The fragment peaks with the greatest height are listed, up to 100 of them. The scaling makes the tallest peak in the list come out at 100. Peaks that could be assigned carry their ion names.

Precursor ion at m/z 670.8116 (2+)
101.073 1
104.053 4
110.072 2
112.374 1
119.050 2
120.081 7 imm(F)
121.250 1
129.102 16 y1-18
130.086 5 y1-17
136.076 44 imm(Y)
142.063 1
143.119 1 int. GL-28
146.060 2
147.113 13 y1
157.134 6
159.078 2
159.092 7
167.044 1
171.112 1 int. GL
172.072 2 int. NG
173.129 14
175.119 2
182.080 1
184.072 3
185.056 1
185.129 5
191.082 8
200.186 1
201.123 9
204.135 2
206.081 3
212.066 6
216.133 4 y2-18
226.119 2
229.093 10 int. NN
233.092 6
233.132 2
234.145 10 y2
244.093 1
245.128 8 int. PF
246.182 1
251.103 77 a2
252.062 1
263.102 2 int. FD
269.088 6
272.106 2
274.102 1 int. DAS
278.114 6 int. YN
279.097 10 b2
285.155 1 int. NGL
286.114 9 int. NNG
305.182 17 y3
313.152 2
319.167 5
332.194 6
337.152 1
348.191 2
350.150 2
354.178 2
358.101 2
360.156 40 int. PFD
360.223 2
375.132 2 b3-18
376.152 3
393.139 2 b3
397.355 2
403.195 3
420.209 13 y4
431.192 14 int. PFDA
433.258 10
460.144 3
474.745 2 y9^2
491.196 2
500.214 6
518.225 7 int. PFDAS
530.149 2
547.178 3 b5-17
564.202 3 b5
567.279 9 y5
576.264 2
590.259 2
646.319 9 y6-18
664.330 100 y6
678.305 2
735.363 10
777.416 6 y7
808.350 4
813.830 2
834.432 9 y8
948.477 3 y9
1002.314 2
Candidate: DYNNGLPFDASK, 99%
Molecular formula: C59H85N15O21
Precursor mass error: +3.1 ppm
Share of listed intensity explained: 72%
Cleavages seen: 10 of 11
Order not fixed by the main ion series: D1-Y2

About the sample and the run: Sample details: organism: Treponema pedis; material: cell pellet. Proteolysis: trypsin. The data come from Q Exactive.